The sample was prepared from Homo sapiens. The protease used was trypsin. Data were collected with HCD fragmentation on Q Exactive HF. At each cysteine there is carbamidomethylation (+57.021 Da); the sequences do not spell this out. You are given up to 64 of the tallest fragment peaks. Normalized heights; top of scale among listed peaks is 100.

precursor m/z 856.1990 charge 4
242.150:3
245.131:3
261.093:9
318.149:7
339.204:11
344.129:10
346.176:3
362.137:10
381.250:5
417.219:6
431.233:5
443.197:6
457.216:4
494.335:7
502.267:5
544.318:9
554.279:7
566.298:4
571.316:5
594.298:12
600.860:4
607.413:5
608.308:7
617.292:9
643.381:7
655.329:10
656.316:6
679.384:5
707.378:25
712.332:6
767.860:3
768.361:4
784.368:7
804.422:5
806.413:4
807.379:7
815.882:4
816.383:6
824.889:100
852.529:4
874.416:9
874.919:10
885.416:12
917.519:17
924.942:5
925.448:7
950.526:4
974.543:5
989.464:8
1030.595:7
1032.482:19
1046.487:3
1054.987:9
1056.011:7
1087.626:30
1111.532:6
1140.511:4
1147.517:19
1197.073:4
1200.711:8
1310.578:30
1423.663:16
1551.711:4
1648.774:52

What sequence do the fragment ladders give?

The precursor at m/z 856.1990, charge 4+, has a neutral mass of 3420.767 Da.

y series, read from the C-terminus, beginning at water plus a proton (19.018):
y 417.219: +398.201 = an open gap
y 554.279: +137.060 = H
y 655.329: +101.050 = T
y 784.368: +129.039 = E
y 885.416: +101.048 = T
y 1032.482: +147.066 = F
y 1147.517: +115.035 = D
y 1310.578: +163.061 = Y
y 1423.663: +113.085 = L/I
y 1551.711: +128.048 = Q
y 1648.774: +97.063 = P
Subtract the last y ion from the whole peptide (MH+): 1773.00 = an open gap

b series | from N-terminus | start H+ (1.007):
b 318.149: +317.142 = an open gap
b 431.233: +113.084 = L/I
b 594.298: +163.065 = Y
b 707.378: +113.080 = L/I
b 804.422: +97.044 = P
b 917.519: +113.097 = L/I
b 1030.595: +113.076 = L/I
b 1087.626: +57.031 = G
b 1200.711: +113.085 = L/I

The complement of y 1648.774 lies 573.30 from b 1200.711: an open gap

Together the steps give [317.142 Da]LYLPLLGL[573.30 Da]PQLYDFTETH[398.201 Da], with each open stretch written as its mass. Read L as L or I.

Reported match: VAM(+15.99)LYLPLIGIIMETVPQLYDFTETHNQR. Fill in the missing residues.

317.142: VAM(+15.99), 317.141 by calculation
573.30: IMETV, 573.283 by calculation
398.201: NQR, 398.203 by calculation
The whole peptide comes to 3420.746 Da, against 3420.767 measured.

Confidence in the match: 99%
Peak identities:
int(QL)	242.150
int(IM)	245.131
b_3	318.149
int(PQL)	339.204
int(MET-H2O)	344.129
int(MET)	362.137
int(PLIG)	381.250
y_3	417.219
b_4	431.233
int(PLIGI)	494.335
int(PQLY)	502.267
y_4	554.279
a_5	566.298
b_5	594.298
int(PLIGII)	607.413
int(PQLYD)	617.292
b_6-CH4SO	643.381
y_5	655.329
a_6	679.384
b_6	707.378
y_11^2	712.332
y_12-NH3^2	767.860
y_12-NH3^2 M+1	768.361
y_6	784.368
b_7	804.422
y_13-H2O^2	815.882
y_13-NH3^2	816.383
y_13^2	824.889
y_14^2	874.416
y_14^2 M+1	874.919
y_7	885.416
b_8	917.519
y_15^2	924.942
y_15^2 M+1	925.448
y_16^2	989.464
b_9	1030.595
y_8	1032.482
y_17-NH3^2	1046.487
y_17^2	1054.987
b_10	1087.626
y_18^2	1111.532
y_9	1147.517
b_11	1200.711
y_10	1310.578
y_11	1423.663
y_12	1551.711
y_13	1648.774